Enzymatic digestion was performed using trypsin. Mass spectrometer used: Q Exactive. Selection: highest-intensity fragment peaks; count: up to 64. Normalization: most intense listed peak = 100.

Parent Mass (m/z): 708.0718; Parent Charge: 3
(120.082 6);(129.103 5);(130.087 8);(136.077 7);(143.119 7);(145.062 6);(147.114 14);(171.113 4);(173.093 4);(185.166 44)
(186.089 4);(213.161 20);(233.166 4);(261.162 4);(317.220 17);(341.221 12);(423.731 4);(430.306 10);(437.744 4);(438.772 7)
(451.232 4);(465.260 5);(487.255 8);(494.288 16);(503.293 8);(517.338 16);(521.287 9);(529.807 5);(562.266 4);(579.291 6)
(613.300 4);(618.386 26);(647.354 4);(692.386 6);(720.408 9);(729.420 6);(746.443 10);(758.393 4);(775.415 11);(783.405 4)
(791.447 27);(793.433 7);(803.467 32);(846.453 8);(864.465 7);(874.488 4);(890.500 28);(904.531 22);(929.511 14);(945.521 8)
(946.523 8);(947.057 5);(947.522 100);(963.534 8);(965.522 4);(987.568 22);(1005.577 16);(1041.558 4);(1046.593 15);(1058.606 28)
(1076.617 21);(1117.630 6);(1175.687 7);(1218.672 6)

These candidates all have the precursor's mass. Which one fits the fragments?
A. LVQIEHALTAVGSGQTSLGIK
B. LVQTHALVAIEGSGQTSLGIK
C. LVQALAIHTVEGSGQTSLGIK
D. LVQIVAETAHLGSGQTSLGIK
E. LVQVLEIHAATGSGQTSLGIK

Answer A: LVQIEHALTAVGSGQTSLGIK. A count of matched b and y ions gives 21 for A, 12 for B, 12 for C, 12 for D and 12 for E.

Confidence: 0.99
Peak annotations:
mz,ion
129.10,y1-H2O
130.09,y1-NH3
143.12,internal AV-CO
145.06,internal GS
147.11,y1
171.11,internal AV
173.09,internal TA
185.17,a2
186.09,internal GQ
213.16,b2
317.22,y3
341.22,b3
430.31,y4
451.23,internal IEHA
465.26,y10-H2O^2+
494.29,b9-H2O^2+
503.29,b9^2+
517.34,y5
529.81,b10-H2O^2+
618.39,y6
720.41,b6
729.42,y7-NH3
746.44,y7
791.45,b7
803.47,y8
890.50,y9
904.53,b8
929.51,y10-H2O
946.52,y19-H2O^2+
947.52,y10
987.57,b9-H2O
1005.58,b9
1046.59,y11
1058.61,b10-H2O
1076.62,b10
1117.63,y12
1175.69,b11
1218.67,y13